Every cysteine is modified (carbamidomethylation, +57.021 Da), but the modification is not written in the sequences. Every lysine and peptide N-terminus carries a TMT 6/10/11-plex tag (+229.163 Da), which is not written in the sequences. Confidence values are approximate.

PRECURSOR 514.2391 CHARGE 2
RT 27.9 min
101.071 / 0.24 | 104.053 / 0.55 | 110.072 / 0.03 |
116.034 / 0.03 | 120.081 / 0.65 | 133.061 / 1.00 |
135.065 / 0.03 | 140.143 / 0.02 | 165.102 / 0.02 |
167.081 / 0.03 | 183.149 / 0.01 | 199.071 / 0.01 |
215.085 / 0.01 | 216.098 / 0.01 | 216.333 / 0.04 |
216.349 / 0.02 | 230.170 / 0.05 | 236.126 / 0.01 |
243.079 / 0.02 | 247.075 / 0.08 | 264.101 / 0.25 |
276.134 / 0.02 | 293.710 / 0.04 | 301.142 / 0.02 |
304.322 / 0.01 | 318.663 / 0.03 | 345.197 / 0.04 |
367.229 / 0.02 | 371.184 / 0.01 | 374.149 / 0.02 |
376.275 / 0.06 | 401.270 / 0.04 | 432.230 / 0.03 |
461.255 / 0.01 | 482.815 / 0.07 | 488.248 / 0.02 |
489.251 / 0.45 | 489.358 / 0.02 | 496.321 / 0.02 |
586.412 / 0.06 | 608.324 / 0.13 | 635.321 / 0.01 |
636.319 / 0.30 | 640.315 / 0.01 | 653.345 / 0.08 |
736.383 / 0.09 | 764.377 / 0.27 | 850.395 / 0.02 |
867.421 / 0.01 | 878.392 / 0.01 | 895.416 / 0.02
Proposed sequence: DSGFQMN (firm, 98%)
Modified residues: only the fixed ones | Chemical formula: C40[13C]4H67N10[15N]O15S | Precursor mass error: -0.7 ppm | Intensity explained: 84% | Bonds covered: 6 of 6 | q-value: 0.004 | Protein: Serotransferrin (TF, P02787) | Protein's organism: Homo sapiens | Neutral mass: 1026.464 Da | Cleavage: one end was not made by the enzyme | Stretches of unproven order: none
Fragment annotation:
- y1, 133.061
- imm. F, 120.081
- imm. M, 104.053
- b3, 489.251
- b4, 636.319
- b5, 764.377
- y2, 264.101
- imm. Q, 101.071
- a4, 608.324
- a5, 736.383
- y2-NH3, 247.075
- intact tag, 230.170
- b1, 345.197
- b2, 432.230
- y1-NH3, 116.034
- internal FQ, 276.134
- b6, 895.416
- y3-H2O, 374.149
- a3, 461.255
- a6, 867.421
- b6-NH3, 878.392

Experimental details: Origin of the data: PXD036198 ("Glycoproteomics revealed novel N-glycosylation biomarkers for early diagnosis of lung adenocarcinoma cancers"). Origin (species): Homo sapiens. Plasma digested with trypsin, TMT 10plex labelled, high-pH fractionated, HILIC N-glycopeptide enrichment, PNGase F deglycosylation, C18 desalting; nanoLC-MS/MS on Q Exactive HF-X, data-dependent HCD top 20. Conditions of this sample: material: blood plasma; extract: HILIC-enriched N-glycopeptides, deglycosylated with PNGase F; mixed groups: stage I lung adenocarcinoma and healthy controls. Proteolysis was carried out with trypsin. Tandem mass spectra were obtained by HCD.